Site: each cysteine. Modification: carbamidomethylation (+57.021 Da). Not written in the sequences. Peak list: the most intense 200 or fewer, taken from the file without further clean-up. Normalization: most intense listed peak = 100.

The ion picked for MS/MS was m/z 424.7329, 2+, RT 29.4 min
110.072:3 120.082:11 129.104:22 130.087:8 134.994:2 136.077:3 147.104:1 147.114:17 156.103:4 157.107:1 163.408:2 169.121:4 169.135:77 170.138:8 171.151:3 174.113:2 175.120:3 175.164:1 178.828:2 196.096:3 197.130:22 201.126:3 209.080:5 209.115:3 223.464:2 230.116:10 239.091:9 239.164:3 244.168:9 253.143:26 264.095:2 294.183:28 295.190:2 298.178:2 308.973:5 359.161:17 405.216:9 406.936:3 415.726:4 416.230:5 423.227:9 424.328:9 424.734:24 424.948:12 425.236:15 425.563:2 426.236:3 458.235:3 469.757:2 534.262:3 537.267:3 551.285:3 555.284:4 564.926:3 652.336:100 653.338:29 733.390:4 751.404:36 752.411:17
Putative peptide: PVTQEFK
Estimated probability: 98%
Other contenders: -
PTMs: none | Molecular formula: C39H61N9O12 | Calculated monoisotopic mass: 847.4440 Da | Error: +8.6 ppm | Share of listed intensity explained: 76% | Cleavages seen: 5 of 6 | Species: Homo sapiens | Precursor neutral mass: 847.451 Da | Stretches of unproven order: Q4-E5
Assigned peaks: 652.336: y5+; 169.135: a2+; 751.404: y6+; 653.338: y5+ isotope; 294.183: y2+; 424.734: prec++; 197.130: b2+; 129.104: y1-H2O+; 752.411: y6+ isotope; 359.161: int(TQE); 147.114: y1+; 425.236: prec++ isotope; 120.082: immonium F; 230.116: int(TQ); 405.216: y3-H2O+; 130.087: y1-NH3+; 170.138: a2+ isotope; 415.726: prec-H2O++; 733.390: y6-H2O+; 555.284: b5+; 534.262: y4-NH3+; 537.267: b5-H2O+; 551.285: y4+; 201.126: int(VT); 298.178: b3+; 295.190: y2+ isotope

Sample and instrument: Sample from Homo sapiens. The fragments were produced by HCD.